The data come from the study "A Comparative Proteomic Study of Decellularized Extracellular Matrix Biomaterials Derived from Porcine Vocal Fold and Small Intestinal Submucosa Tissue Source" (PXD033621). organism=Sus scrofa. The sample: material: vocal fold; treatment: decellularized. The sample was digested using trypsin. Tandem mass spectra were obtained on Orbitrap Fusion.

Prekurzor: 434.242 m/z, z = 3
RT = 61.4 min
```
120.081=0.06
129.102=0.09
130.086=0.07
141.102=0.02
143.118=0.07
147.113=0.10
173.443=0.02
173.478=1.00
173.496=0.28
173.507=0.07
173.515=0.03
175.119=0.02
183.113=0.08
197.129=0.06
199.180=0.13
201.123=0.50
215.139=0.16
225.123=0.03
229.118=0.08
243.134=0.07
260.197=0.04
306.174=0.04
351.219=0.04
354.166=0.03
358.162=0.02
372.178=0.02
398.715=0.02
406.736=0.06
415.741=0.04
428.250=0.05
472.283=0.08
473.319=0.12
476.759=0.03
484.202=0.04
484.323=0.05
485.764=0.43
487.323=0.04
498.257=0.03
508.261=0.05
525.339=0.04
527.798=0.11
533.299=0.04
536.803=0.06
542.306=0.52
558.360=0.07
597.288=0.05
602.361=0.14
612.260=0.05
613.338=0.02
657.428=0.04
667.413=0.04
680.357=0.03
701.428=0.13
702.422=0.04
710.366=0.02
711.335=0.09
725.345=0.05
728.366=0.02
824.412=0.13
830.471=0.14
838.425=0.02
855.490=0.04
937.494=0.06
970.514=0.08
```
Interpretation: DLEIEVEGLRK - near certain
Modified residues: none | Molecular formula: C56H97N15O20 | Calculated monoisotopic mass: 1299.7034 Da | Backbone bonds with an ion: 7 of 10 | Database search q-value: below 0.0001 | Order not shown by the fragments: D1-L2, G8-R10
Explained peaks: y1 = 147.11; y4 = 473.32; y5 = 602.36; y6 = 701.43; y6^2+ = 351.22; y7 = 830.47; y7^2+ = 415.74; y8^2+ = 472.28; y9^2+ = 536.80; b2 = 229.12; b3 = 358.16; y1-H2O = 129.10; y1-NH3 = 130.09; y7-H2O^2+ = 406.74; y9-H2O^2+ = 527.80; a2 = 201.12; int EIE-H2O = 354.17; int EIE = 372.18